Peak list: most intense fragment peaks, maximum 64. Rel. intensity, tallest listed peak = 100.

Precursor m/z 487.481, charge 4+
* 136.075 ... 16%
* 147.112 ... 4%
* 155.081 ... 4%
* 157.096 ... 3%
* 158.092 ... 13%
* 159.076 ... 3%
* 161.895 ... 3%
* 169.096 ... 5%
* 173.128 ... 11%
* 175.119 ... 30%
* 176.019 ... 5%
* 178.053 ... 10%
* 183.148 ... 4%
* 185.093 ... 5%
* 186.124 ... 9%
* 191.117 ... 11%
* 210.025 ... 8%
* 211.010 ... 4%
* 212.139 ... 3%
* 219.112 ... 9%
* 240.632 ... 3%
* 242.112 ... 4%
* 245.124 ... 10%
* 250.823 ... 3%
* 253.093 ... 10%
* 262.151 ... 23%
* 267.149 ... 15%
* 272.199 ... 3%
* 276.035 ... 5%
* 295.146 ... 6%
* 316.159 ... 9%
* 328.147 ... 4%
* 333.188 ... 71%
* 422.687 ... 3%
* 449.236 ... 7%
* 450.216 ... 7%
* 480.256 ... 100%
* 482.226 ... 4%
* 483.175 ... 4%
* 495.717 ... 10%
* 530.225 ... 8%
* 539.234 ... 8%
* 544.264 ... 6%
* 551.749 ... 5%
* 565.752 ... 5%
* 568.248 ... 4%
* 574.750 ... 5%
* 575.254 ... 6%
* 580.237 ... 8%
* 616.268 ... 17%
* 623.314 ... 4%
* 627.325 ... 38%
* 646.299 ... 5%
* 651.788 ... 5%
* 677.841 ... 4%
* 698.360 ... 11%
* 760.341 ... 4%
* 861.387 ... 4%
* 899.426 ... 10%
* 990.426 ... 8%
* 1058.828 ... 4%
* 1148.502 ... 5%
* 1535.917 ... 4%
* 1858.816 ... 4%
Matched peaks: 175.12 y1; 262.15 y2; 333.19 y3; 480.26 y4; 240.63 y4 2+; 627.33 y5; 698.36 y6; 544.26 b4; 760.34 b6; 861.39 b7; 990.43 b8; 495.72 b8 2+; 539.23 b9 2+; 1148.50 b10; 574.75 b10 2+; 158.09 y1-NH3; 245.12 y2-NH3; 316.16 y3-NH3; 328.15 b5-H2O 2+; 422.69 b7-NH3 2+; 530.23 b9-H2O 2+; 565.75 b10-H2O 2+; 616.27 b11-H2O 2+; 651.79 b12-H2O 2+; 159.08 internal SA; 191.12 internal AF-CO; 219.11 internal AF; 267.15 internal FF-CO; 295.15 internal FF; 136.08 imm(Y); 575.25 b10 2+ 13C
Shortlist:
1) YSRHESTESATAFFASR | high
Formula: C84H123N25O29
Calculated monoisotopic mass: 1945.8919 Da
Explained intensity: 73%
Backbone bonds with an ion: 12 of 16
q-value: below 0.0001
Taxon: Leishmania tarentolae
Order not fixed by the main ion series: Y1-H4, E5-S6

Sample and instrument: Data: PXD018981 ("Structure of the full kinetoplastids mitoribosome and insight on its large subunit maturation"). Species in the dataset: Leishmania tarentolae and Trypanosoma cruzi cruzi. The proteins underwent trypsin digestion. Source instrument: Q Exactive.